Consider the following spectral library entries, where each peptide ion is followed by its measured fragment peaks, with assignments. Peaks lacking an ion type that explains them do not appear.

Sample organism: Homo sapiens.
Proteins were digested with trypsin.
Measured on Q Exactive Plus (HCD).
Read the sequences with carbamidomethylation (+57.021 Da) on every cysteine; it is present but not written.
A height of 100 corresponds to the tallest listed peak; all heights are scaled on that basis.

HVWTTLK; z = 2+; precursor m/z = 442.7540
110.072	100	imm H
129.102	70	y1-H2O
130.086	34	y1-NH3
147.113	40	y1
159.091	4	imm W
209.140	22	a2
237.135	17	b2
260.198	9	y2
648.366	6	y5
Confidence in the match: probable

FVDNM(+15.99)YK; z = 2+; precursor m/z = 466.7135
120.081	100	imm F
129.103	21	y1-H2O
130.086	7	y1-NH3
136.076	17	imm Y
147.113	8	y1
219.149	37	a2
230.078	3	internal DN
247.144	3	b2
262.087	2	internal NM(+15.99)
310.177	7	y2
329.146	2	internal VDN
377.113	8	internal DNM(+15.99)
393.213	3	y3-CH4SO
457.209	2	y3
507.259	6	y4-CH4SO
571.254	6	y4
622.284	22	y5-CH4SO
669.256	2	y5-NH3
686.282	17	y5
721.353	9	y6-CH4SO
785.348	6	y6
Confidence in the match: secure

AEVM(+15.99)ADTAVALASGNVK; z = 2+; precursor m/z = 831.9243
102.055	10	imm E
129.103	34	y1-H2O
130.087	10	y1-NH3
147.113	28	y1
173.092	24	a2
186.124	8	internal NV-CO
191.085	13	internal M(+15.99)A-CO
201.087	92	b2
214.119	8	internal NV
219.080	31	internal M(+15.99)A
246.181	10	y2
247.112	32	internal VM(+15.99)
272.161	11	a3
300.156	68	b3
318.148	15	internal VM(+15.99)A
334.107	20	internal M(+15.99)AD
360.225	9	y3
376.154	8	internal EVM(+15.99)
417.246	27	y4
429.182	13	b4-H2O
433.174	20	internal VM(+15.99)AD
447.191	29	b4
454.229	8	b5-CH4SO
504.278	55	y5
575.316	66	y6
688.401	48	y7
759.437	100	y8
799.920	11	precursor-CH4SO^2
805.338	8	b8
858.506	62	y9
929.543	51	y10
1030.593	53	y11
1145.619	61	y12
1198.648	12	y13-H2O
1216.655	73	y13
1299.697	17	y14-CH4SO
1363.696	12	y14
Confidence in the match: secure

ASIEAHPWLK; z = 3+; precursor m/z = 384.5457
102.055	15	imm E
110.072	89	imm H
129.102	61	y1-H2O
130.086	38	y1-NH3
131.082	43	a2
147.113	52	y1
159.076	23	b2
254.149	13	b3-H2O
260.198	23	y2
272.172	9	y4^2
320.135	19	internal EAH-H2O
338.147	16	internal EAH
397.223	19	internal PWL
431.732	16	y7-H2O^2
446.277	18	y3
543.330	100	y4
751.426	19	y6
880.465	30	y7
Confidence in the match: secure

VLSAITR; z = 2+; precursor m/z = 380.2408
112.087	5	imm R-NH3
158.094	7	y1-NH3
175.119	43	y1
185.165	58	a2
213.160	13	b2
259.141	12	y2-NH3
272.163	5	internal LSA
276.168	7	y2
389.251	7	y3
460.288	8	y4
547.320	100	y5
642.393	4	y6-H2O
660.405	19	y6
Confidence in the match: secure

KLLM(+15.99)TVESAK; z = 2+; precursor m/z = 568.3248
101.108	6	a1
102.055	3	imm E
129.102	100	y1-H2O
130.086	23	y1-NH3
147.113	31	y1
200.140	3	y2-H2O
201.123	19	y2-NH3
218.151	7	y2
224.176	5	b2-H2O
225.160	4	b2-NH3
242.185	6	b2
258.145	3	y5-H2O^2
305.182	12	y3
337.259	4	b3-H2O
434.224	7	y4
438.308	5	b4-CH4SO
461.244	6	internal LM(+15.99)TV
533.295	6	y5
634.340	10	y6
781.377	8	y7
830.463	22	y8-CH4SO
894.461	14	y8
943.547	11	y9-CH4SO
1007.544	9	y9
Confidence in the match: secure